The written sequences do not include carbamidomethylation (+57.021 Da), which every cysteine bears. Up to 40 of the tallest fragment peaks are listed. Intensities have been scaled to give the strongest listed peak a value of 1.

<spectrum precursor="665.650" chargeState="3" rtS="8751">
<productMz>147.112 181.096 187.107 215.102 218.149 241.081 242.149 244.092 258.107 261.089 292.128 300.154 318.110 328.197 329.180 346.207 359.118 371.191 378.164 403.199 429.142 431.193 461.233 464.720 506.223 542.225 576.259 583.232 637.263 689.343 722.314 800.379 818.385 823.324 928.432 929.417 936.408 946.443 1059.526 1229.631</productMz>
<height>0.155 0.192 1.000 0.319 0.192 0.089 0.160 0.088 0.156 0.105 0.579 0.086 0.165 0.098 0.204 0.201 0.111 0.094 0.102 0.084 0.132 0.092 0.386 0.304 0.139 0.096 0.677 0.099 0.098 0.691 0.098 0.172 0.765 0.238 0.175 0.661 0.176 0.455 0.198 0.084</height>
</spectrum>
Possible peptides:
1. DVYQMEGLIQELDDQAK - 0.99
Modifications: none; Calculated monoisotopic mass: 1993.9303 Da; Matched intensity: 92%; Cleavages seen: 15 of 16; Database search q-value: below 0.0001; From protein: Periplakin (PPL, A0A671V0I1); Protein positions: 349-365; Species: Sparus aurata; Stretches of unproven order: D1-V2
Explained peaks: a2 = 187.107, y7 = 818.385, y6 = 689.343, y5 = 576.259, y8-17 = 929.417, internal YQ = 292.128, y8 = 946.443, y4 = 461.233, b2 = 215.102, y8-18(2+) = 464.720, b7 = 823.324, y3-17 = 329.180, y3 = 346.207, y9 = 1059.526, y2 = 218.149, b8 = 936.408, y8-18 = 928.432, y7-18 = 800.379, internal MEG = 318.110, internal IQ = 242.149, internal QE = 258.107, y1 = 147.112, b4 = 506.223, internal DDQ = 359.118, internal ME = 261.089, b3 = 378.164, b5 = 637.263, y3-18 = 328.197, internal IQE = 371.191, internal MEGL = 431.193, internal DQ = 244.092, internal EGL = 300.154, y11 = 1229.631

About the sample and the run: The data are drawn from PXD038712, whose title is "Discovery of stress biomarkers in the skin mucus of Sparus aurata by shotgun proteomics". The sample analysed here came from Sparus aurata. Recorded for this sample: material: skin mucus; treatment: hypoxia. The digest was prepared with trypsin. MS/MS acquired on Q Exactive.